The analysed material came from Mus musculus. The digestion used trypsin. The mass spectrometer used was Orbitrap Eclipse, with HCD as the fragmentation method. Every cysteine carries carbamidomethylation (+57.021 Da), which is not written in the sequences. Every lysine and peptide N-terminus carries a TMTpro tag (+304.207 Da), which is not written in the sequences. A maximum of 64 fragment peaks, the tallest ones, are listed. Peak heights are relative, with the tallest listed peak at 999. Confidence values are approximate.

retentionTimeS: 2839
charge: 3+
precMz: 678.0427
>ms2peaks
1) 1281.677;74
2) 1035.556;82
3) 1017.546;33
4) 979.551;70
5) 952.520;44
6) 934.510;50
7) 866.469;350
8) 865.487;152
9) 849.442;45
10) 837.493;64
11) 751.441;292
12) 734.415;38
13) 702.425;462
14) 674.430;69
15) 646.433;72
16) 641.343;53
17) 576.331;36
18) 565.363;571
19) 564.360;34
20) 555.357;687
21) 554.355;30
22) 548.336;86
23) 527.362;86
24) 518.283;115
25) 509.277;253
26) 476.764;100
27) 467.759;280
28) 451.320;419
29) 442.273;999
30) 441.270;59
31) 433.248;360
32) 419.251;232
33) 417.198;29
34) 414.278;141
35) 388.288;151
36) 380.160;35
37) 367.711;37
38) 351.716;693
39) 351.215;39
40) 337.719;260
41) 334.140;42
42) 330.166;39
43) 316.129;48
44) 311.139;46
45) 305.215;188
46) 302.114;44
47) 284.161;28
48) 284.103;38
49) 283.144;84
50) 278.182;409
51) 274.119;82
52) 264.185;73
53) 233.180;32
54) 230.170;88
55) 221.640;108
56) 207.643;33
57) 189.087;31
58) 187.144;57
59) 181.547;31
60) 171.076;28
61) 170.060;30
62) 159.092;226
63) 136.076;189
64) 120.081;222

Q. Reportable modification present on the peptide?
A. No, none to report.

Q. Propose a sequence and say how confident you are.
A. HIFYSTIDWNK 99%

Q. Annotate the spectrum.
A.
- 442.273: b(1)
- 351.716: b(3)++
- 555.357: b(2)
- 565.363: y(2)
- 702.425: b(3)
- 451.320: y(1)
- 278.182: b(2)++
- 433.248: b(4)++
- 866.469: y(4)
- 751.441: y(3)
- 467.759: b(5)-H2O++
- 159.092: imm(W)
- 120.081: imm(F)
- 136.076: imm(Y)
- 305.215: cleaved tag
- 865.487: b(4)
- 414.278: a(1)
- 518.283: b(6)-H2O++
- 221.640: b(1)++
- 476.764: b(5)++
- 527.362: a(2)
- 548.336: y(2)-NH3
- 283.144: internal-FY-CO
- 1035.556: b(6)-H2O
- 274.119: internal-DW-CO
- 1281.677: b(8)
- 979.551: y(5)
- 674.430: a(3)
- 837.493: a(4)
- 641.343: b(8)++
- 934.510: b(5)-H2O
- 311.139: internal-FY
- 849.442: y(4)-NH3
- 302.114: internal-DW
- 952.520: b(5)
- 330.166: internal-TID
- 734.415: y(3)-NH3
- 367.711: y(3)-NH3++
- 189.087: internal-ST
- 417.198: internal-STID
- 171.076: internal-ST-H2O

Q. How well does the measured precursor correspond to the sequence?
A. Error -0.6 ppm vs. calculated m/z 678.0431.

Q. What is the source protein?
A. Ribosomal protein S6 kinase alpha-1 (Rps6ka1, P18653), residues 307 to 317.

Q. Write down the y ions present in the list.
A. y1, y2, y3, y4 and y5.